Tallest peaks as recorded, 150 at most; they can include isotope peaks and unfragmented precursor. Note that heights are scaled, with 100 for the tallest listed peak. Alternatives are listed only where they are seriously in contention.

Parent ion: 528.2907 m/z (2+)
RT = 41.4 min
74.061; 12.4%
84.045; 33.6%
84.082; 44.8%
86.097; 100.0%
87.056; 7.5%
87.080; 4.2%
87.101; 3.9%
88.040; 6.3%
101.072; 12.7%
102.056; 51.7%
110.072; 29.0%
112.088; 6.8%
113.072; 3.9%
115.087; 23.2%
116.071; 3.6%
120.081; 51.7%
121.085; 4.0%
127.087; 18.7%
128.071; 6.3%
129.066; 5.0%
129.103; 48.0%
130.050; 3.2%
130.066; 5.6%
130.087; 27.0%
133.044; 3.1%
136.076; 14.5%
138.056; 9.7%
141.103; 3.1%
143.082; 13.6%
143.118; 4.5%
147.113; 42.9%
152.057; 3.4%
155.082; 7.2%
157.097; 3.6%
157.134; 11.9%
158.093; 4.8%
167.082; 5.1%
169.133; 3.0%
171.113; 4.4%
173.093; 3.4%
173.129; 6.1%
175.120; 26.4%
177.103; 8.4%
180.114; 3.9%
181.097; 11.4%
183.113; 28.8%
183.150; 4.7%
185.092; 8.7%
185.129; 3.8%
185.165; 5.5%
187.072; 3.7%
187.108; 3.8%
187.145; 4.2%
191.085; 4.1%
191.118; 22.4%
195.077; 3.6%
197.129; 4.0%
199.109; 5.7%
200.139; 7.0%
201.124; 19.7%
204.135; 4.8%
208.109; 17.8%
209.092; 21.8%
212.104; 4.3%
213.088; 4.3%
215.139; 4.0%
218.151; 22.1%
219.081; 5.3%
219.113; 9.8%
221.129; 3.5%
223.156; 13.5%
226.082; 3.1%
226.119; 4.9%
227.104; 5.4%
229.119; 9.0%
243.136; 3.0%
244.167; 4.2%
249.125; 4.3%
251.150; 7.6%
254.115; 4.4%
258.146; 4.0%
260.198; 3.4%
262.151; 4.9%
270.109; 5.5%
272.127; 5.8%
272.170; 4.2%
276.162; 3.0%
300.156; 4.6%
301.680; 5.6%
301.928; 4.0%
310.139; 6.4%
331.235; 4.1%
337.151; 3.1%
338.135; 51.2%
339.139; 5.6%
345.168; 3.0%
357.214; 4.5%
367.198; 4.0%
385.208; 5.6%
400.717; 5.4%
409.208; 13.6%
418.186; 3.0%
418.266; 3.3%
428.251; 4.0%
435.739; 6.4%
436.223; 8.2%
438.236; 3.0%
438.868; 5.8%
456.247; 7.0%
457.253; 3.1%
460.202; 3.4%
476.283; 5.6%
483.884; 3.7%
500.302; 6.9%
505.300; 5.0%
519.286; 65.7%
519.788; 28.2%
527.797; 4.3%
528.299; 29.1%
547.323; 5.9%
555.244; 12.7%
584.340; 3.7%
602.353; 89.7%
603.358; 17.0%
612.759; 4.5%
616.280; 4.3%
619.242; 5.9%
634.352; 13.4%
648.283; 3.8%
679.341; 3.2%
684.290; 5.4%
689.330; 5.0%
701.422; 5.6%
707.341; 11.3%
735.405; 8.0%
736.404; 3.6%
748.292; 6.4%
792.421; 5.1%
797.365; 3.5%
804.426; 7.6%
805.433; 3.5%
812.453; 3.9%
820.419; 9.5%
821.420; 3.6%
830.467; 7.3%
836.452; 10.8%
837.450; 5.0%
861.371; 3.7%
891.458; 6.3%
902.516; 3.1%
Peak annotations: 147.11 y1, 218.15 y2, 331.24 y3, 418.27 y4, 505.30 y5, 602.35 y6, 301.68 y6 2+, 701.42 y7, 830.47 y8, 226.12 b2, 129.10 y1-H2O, 130.09 y1-NH3, 200.14 y2-H2O, 201.12 y2-NH3, 584.34 y6-H2O, 812.45 y8-H2O, 208.11 b2-H2O, 209.09 b2-NH3, 337.15 b3-H2O, 338.14 b3-NH3, 436.22 b4-H2O, 707.34 b7-H2O, 820.42 b8-H2O, 891.46 b9-H2O, 101.07 a1, 519.29 prec-H2O 2+, 254.12 internal-PSS-H2O, 272.13 internal-PSS, 385.21 internal-PSSL, 456.25 internal-PSSLA, 84.05 immonium E-H2O, 84.08 immonium K-NH3, 86.10 immonium L/I, 102.06 immonium E, 87.10 immonium L/I iso1, 339.14 b3-NH3 iso1, 457.25 internal-PSSLA iso1, 519.79 prec-H2O 2+ iso1, 603.36 y6 iso1, 821.42 b8-H2O iso1
Candidate: QPEVPSSLAK - 99%
Mods: none; Formula: C46H78N12O16; Monoisotopic mass: 1054.5659 Da; Precursor mass error: +0.9 ppm; Cleavages seen: 8 of 9; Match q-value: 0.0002; Protein match: Protein Niban 1 (NIBAN1, Q9BZQ8); Neutral mass: 1054.567 Da

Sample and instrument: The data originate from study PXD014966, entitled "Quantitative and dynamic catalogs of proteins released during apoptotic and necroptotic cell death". Source organism: Homo sapiens. Experimental condition: time: 7 h; method: label-free. Protein digestion was performed with trypsin. The spectra were recorded with HCD fragmentation.